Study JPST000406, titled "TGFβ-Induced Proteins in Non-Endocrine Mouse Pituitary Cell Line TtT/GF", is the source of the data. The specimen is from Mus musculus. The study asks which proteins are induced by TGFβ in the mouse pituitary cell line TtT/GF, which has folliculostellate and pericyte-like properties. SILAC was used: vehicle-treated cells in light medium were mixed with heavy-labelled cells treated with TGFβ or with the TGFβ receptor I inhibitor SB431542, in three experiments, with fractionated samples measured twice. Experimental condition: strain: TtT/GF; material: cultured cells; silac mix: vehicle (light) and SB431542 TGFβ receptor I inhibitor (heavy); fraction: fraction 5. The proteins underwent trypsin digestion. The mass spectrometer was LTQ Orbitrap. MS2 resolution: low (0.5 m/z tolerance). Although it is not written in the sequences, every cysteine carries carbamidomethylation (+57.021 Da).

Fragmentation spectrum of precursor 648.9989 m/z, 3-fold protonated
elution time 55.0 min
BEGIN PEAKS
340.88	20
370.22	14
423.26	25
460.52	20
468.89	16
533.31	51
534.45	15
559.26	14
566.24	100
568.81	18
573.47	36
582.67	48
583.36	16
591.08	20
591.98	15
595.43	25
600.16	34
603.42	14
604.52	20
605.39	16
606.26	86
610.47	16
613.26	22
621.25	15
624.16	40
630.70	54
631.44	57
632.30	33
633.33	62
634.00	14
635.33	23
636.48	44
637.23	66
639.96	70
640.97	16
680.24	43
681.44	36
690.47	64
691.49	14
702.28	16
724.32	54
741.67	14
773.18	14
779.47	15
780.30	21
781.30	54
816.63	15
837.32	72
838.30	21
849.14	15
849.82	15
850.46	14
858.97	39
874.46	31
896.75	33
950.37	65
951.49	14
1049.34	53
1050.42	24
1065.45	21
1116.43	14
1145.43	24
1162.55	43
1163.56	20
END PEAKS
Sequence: VGIEHIGETEVTNPVGCK(+6)
Reliability: 0.99
Calculated monoisotopic mass: 1943.9718 Da | Cleavages seen: 7 of 17 | Species: Mus musculus | Neutral mass: 1943.975 Da | Order not fixed by the main ion series: V1-T9, P14-V15, G16-C17
Peak assignments: y3 370.22, y5 566.24, y6 680.24, y6(2+) 340.88, y7 781.30, b9(2+) 468.89, b10 1065.45, b10(2+) 533.31, b11(2+) 582.67, b12(2+) 633.33, b13(2+) 690.47, b17(2+) 896.75, b15-H2O(2+) 779.47, a6 621.25